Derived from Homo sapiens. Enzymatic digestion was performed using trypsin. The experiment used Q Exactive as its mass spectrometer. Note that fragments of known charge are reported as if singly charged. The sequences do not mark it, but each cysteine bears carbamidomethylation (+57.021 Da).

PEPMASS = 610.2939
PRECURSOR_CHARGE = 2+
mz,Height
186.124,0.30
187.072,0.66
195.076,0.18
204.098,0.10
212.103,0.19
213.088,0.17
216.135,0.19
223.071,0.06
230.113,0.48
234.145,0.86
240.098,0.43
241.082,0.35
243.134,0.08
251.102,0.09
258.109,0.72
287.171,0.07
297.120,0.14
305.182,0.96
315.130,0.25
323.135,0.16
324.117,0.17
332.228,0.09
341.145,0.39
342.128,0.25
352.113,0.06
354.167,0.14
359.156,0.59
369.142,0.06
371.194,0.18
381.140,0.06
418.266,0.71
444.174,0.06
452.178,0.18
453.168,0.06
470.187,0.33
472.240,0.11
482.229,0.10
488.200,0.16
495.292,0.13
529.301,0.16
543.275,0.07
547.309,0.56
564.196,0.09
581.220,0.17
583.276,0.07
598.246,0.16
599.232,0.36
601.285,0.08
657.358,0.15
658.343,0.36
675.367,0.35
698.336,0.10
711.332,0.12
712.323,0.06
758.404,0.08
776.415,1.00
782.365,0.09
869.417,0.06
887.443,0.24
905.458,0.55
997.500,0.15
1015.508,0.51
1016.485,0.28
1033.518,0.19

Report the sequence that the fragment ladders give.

From precursor m/z 610.2939 and charge 2+, the neutral mass comes to 1218.573 Da.

y ions in order from the C-terminus, measured from water plus a proton (19.018):
y2 234.145: +215.127 = a gap (could be K + S, in either order)
y3 305.182: +71.037 = A
y4 418.266: +113.084 = L/I
y5 547.309: +129.043 = E
y6 675.367: +128.058 = Q
y7 776.415: +101.048 = T
y8 905.458: +129.043 = E
y9 1033.518: +128.060 = Q
Gap from the last y ion to MH+: 186.06 = a gap (could be W, or A + D, or E + G, in either order)

b series, N-terminal residue first, counted from a proton (1.007):
b? 187.072: +186.065 = a gap (could be W, or A + D, or E + G, in either order)
b? 315.130: +128.058 = Q
b? 444.174: +129.044 = E

Sequence with mass gaps: (186.065 Da)QETQELA(215.127 Da). Leu and Ile weigh the same, so both are written L.

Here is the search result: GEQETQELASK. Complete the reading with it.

- GE: calculated 186.064, observed 186.065
- SK: calculated 215.127, observed 215.127
Peptide mass: 1218.573 Da (calculated).

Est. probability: 99%
Interpreted peaks:
b2 187.072
int TQ-H2O 212.103
y2-H2O 216.135
int TQ 230.113
y2 234.145
int EQ-H2O 240.098
int EL 243.134
int EQ 258.109
y3-H2O 287.171
b3-H2O 297.120
y3 305.182
b3 315.130
int QET-H2O 341.145
int QET 359.156
int QEL 371.194
y4 418.266
b4 444.174
int TQEL 472.240
int EQET 488.200
y5-H2O 529.301
y5 547.309
precursor-H2O^2 601.285
y6-H2O 657.358
y6-NH3 658.343
y6 675.367
y7-H2O 758.404
y7 776.415
y8-H2O 887.443
y8 905.458
y9-H2O 1015.508
y9-NH3 1016.485
y9 1033.518